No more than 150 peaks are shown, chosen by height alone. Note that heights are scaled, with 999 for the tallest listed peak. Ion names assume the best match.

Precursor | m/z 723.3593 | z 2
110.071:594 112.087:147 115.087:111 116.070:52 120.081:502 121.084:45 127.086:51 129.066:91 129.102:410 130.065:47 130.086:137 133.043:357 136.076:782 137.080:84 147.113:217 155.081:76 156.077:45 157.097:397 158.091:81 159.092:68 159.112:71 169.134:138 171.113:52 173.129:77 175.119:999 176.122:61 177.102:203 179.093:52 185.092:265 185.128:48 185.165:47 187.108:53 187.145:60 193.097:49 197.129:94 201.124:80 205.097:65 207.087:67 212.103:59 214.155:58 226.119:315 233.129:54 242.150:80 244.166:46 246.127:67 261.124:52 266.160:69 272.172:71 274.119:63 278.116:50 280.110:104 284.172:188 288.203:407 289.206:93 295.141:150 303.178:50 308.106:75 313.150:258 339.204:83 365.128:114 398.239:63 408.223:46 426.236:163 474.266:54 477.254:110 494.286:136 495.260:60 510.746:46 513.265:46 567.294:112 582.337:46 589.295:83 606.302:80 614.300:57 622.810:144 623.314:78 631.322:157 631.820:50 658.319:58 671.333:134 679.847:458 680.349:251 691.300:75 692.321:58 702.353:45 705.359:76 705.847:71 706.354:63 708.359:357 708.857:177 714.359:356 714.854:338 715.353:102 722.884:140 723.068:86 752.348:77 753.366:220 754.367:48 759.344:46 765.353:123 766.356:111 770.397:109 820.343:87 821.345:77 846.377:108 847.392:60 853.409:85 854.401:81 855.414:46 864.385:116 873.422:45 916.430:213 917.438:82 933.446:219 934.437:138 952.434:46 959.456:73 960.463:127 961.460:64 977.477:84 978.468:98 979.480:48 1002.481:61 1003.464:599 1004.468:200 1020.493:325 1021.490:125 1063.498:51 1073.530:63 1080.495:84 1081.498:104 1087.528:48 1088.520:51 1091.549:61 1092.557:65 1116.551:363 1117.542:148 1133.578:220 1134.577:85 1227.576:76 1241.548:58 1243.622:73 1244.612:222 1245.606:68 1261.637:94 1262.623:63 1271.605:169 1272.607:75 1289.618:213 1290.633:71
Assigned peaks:
m/z 175.119: y1 +R
m/z 494.286: y3 +YR
m/z 770.397: y5 +FE
m/z 1020.493: y7 +SY
m/z 510.746: y7^2+
m/z 1133.578: y8 +L
m/z 567.294: y8^2+
m/z 1261.637: y9 +Q
m/z 631.322: y9^2+
m/z 679.847: y10^2+ +P
m/z 185.092: b2 +SP
m/z 313.150: b3 +Q
m/z 426.236: b4 +L
m/z 513.265: b5 +S
m/z 952.434: b8 +YFE
m/z 1271.605: b10 +YR
m/z 158.091: y1-NH3
m/z 477.254: y3-NH3
m/z 606.302: y4-NH3
m/z 753.366: y5-NH3
m/z 916.430: y6-NH3
m/z 1002.481: y7-H2O
m/z 1003.464: y7-NH3
m/z 1116.551: y8-NH3
m/z 1243.622: y9-H2O
m/z 1244.612: y9-NH3
m/z 622.810: y9-NH3^2+
m/z 671.333: y10-NH3^2+
m/z 295.141: b3-H2O
m/z 408.223: b4-H2O
m/z 495.260: b5-H2O
m/z 658.319: b6-H2O
m/z 934.437: b8-H2O
m/z 157.097: a2
m/z 398.239: a4
m/z 714.359: precursor-H2O^2+
m/z 173.129: internal LS-CO
m/z 201.124: internal LS
m/z 214.155: internal QL-CO
m/z 226.119: internal PQ
m/z 242.150: internal QL
m/z 339.204: internal PQL
m/z 112.087: immonium R-NH3
m/z 120.081: immonium F
m/z 136.076: immonium Y
m/z 121.084: immonium F iso1
m/z 137.080: immonium Y iso1
m/z 176.122: y1 iso1
m/z 623.314: y9-NH3^2+ iso1
m/z 631.820: y9^2+ iso1
m/z 680.349: y10^2+ iso1
m/z 714.854: precursor-H2O^2+ iso1
m/z 715.353: precursor-H2O^2+ iso2
m/z 754.367: y5-NH3 iso1
m/z 917.438: y6-NH3 iso1
m/z 1004.468: y7-NH3 iso1
m/z 1021.490: y7 iso1
m/z 1134.577: y8 iso1
m/z 1245.606: y9-NH3 iso1
m/z 1272.607: b10 iso1
Best hit: SPQLSYFEYRR - 99%
Modifications: none
Elemental formula: C66H96N18O19
Cleavages seen: 8 of 10
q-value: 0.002
Order taken from the database: F7-E8, Y9-R10

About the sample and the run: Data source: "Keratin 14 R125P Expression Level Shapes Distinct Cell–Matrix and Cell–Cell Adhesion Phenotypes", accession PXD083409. The sample material stems from Homo sapiens. Enzymatic digestion was performed using trypsin. The instrument used was Q Exactive HF.